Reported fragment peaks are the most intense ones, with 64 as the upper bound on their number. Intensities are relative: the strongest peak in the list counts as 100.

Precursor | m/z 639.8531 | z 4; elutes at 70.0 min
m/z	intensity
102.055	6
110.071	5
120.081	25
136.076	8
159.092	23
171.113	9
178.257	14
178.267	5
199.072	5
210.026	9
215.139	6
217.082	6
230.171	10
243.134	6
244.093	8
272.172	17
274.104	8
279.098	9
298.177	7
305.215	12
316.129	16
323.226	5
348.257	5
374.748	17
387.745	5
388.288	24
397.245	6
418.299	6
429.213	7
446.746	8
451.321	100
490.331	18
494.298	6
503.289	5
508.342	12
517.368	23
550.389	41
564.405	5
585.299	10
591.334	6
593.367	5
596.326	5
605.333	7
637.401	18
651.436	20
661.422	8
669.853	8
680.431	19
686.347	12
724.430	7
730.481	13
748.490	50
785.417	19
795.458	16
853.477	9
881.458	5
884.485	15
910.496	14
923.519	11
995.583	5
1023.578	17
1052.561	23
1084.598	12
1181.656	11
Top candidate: K[TMTpro]GFSEGLWEIENNPTVK[TMTpro]
Conf.: 0.98
Precursor error: -1.9 ppm; Intensity explained: 59%; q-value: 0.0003; Protein match: Hepatoma-derived growth factor (Hdgf, P51859); Residues: 80-96; Measured neutral mass: 2555.383 Da
Annotation:
y1 +K[TMTpro]	451.321
y2 +V	550.389
y3 +T	651.436
y4 +P	748.490
y4++	374.748
b2 +K[TMTpro]G	490.331
b3 +F	637.401
b4 +S	724.430
b5 +E	853.477
b6 +G	910.496
b7 +L	1023.578
b8++ +W	605.333
b9++ +E	669.853
y4-H2O	730.481
b6-H2O++	446.746
b7-H2O++	503.289
b8-H2O++	596.326
a7	995.583
int GL	171.113
int SE-H2O	199.072
int EI-CO	215.139
int SE	217.082
int EI	243.134
int EN	244.093
int SEG	274.104
int PTV	298.177
int WE	316.129
int LWE	429.213
immonium E	102.055
immonium F	120.081
immonium W	159.092
whole tag	305.215

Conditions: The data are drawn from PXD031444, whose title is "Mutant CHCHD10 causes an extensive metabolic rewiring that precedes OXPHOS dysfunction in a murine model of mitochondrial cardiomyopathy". The biological source of the sample is Mus musculus. Enzymatic digestion was performed using trypsin. Measured on Orbitrap Fusion Lumos (HCD).